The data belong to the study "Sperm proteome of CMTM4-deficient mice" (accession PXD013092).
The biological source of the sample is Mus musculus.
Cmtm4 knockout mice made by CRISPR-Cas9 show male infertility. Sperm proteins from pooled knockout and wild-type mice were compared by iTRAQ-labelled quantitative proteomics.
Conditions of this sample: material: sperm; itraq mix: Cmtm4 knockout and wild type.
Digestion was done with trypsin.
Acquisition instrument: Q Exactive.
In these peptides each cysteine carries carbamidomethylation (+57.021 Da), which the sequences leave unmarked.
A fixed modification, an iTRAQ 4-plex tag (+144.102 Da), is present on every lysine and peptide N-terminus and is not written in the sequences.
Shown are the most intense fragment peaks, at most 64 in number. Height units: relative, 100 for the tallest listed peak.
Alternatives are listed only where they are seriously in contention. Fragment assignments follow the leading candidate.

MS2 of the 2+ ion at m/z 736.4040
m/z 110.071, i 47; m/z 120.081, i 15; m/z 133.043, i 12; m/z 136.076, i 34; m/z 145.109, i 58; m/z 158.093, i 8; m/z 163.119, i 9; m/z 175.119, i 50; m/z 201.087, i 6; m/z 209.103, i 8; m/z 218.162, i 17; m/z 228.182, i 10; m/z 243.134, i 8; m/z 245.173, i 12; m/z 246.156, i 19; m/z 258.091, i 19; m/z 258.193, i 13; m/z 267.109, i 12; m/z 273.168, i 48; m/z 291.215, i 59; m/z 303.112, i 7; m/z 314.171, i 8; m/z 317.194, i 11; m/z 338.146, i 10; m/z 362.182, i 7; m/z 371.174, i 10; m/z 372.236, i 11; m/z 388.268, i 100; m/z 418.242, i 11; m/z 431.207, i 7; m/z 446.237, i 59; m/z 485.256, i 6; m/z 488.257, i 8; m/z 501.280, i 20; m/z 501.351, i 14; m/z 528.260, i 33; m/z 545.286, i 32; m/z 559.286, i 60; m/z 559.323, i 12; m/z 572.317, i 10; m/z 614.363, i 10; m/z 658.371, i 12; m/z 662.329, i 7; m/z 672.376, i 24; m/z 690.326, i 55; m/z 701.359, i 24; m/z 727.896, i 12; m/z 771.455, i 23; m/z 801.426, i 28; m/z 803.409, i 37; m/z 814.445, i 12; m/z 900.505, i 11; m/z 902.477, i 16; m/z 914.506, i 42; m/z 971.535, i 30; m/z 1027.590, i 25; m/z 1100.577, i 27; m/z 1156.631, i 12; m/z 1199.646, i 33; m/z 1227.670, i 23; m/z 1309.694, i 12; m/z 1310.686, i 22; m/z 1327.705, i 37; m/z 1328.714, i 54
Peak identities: y1 +R at 175.119; y4 +PCL at 545.286; y5 +L at 658.371; y6 +L at 771.455; y7 +E at 900.505; y8 +A at 971.535; y9 +E at 1100.577; y10 +V at 1199.646; b1 +Q at 273.168; b2 +V at 372.236; b3 +E at 501.280; b4 +A at 572.317; b5 +E at 701.359; b6 +L at 814.445; y1-NH3 at 158.093; y3-NH3 at 431.207; y4-NH3 at 528.260; a1 at 245.173; precursor-NH3 2+ at 727.896; AEL internal at 314.171; LPC internal at 371.174; Imm-C(cam) at 133.043; cleaved tag at 145.109
Assignment: QVEAELLPCLR (0.99)
Modifications: only the fixed ones
Elemental formula: C61[13C]3H110N17[15N]O19S
Precursor mass error: -3.5 ppm
Intensity explained: 34%
Cleavages seen: 8 of 10
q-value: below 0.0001
Observed mass: 1470.793 Da
Order taken from the database: P8-L10